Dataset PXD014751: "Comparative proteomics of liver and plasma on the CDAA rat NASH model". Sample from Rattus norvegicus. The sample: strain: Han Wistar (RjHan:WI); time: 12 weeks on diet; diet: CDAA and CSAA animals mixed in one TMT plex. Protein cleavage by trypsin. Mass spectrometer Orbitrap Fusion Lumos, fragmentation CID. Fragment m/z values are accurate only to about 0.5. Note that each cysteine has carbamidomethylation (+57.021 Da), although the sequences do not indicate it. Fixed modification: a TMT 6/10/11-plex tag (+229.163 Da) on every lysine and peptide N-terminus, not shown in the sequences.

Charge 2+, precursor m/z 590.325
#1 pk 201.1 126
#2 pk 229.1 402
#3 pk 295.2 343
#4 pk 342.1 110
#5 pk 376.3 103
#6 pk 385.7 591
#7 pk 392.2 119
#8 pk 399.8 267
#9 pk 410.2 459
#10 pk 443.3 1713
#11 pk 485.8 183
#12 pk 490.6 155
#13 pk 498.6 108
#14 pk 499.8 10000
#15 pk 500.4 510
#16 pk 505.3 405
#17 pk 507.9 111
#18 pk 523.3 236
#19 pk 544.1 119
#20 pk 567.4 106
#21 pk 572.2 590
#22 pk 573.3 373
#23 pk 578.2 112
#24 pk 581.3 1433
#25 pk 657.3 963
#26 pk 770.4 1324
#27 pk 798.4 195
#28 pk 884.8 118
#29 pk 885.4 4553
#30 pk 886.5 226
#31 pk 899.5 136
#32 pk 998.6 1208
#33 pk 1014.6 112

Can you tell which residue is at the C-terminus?
Y, that is, tyrosine.

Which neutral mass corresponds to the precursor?
The value is 1178.635 Da, the product of (m/z − 1.00728) and 2.

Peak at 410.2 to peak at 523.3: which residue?
Peak-to-peak difference 113.1; matches leucine or isoleucine (L/I), residue mass 113.1.

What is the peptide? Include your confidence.
LADGAIDLY - 99%

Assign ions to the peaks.
b7 at 885.4, precursor-H2O²⁺ at 581.3, b6 at 770.4, b8 at 998.6, b5 at 657.3, y3 at 410.2, y4-H2O at 505.3, y2 at 295.2, y4 at 523.3, b7 13C at 886.5

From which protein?
Very long-chain specific acyl-CoA dehydrogenase, mitochondrial (Acadvl, P45953), residues 568 to 576.

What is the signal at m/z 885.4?
The peak at m/z 885.4 is assigned to b7, which represents the first 7 residues (LADGAID), charge 1+.